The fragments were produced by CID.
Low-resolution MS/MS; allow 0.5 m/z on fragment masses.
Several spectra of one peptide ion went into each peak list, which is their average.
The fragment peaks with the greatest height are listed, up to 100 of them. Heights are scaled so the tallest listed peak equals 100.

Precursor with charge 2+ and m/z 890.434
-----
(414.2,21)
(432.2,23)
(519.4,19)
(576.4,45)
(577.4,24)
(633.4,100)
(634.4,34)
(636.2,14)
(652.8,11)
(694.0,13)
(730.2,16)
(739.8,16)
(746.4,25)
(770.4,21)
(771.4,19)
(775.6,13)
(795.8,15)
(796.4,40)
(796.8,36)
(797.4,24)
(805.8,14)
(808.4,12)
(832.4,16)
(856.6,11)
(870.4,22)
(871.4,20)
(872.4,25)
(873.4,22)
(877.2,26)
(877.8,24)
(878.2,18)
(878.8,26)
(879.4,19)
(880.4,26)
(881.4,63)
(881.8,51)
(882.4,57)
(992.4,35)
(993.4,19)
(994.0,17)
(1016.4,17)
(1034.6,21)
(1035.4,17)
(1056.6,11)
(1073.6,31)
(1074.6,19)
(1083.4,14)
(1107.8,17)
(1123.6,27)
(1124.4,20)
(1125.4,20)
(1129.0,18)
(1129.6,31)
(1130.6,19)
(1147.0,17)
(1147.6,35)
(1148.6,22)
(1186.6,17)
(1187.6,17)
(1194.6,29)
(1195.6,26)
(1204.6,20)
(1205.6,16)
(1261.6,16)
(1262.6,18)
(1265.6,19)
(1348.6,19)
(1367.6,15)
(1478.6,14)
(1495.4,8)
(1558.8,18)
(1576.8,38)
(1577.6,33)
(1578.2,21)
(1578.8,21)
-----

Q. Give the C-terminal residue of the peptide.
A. Lysine, symbol K.

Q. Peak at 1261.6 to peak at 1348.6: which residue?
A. gap=87.0; residue=serine (S); residue mass=87.0

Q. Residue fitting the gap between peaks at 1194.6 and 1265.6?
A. The gap amounts to 71.0; the matching residue is alanine (A) at residue mass 71.0.

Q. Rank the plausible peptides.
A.
1. TAIQTAAMDMLGGSEVGK (firm)

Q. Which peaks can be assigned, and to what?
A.
* 633.4 = y7+
* 881.4 = prec-H2O++
* 576.4 = y6+
* 1576.8 = b16+
* 992.4 = y10+
* 1147.6 = b11+
* 634.4 = y7+ isotope
* 1129.6 = b11-H2O+
* 1194.6 = y12+
* 1123.6 = y11+
* 1195.6 = y12+ isotope
* 746.4 = y8+
* 432.2 = y4+
* 1148.6 = b11+ isotope
* 414.2 = b4+
* 770.4 = b8-H2O+
* 1034.6 = b10+
* 1204.6 = b12+
* 1124.4 = y11+ isotope
* 1265.6 = y13+
* 993.4 = y10+ isotope
* 1348.6 = b14+
* 519.4 = y5+
* 1558.8 = b16-H2O+
* 1187.6 = b12-NH3+
* 1186.6 = b12-H2O+
* 1035.4 = b10+ isotope
* 1205.6 = b12+ isotope
* 1261.6 = b13+

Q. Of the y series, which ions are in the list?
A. y4, y5, y6, y7, y8, y10, y11, y12 and y13.

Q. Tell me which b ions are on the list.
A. b4, b10, b11, b12, b13, b14 and b16.

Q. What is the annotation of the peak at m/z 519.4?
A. What appears at m/z 519.4 is y5+, namely the last 5 residues (SEVGK), charge 1+.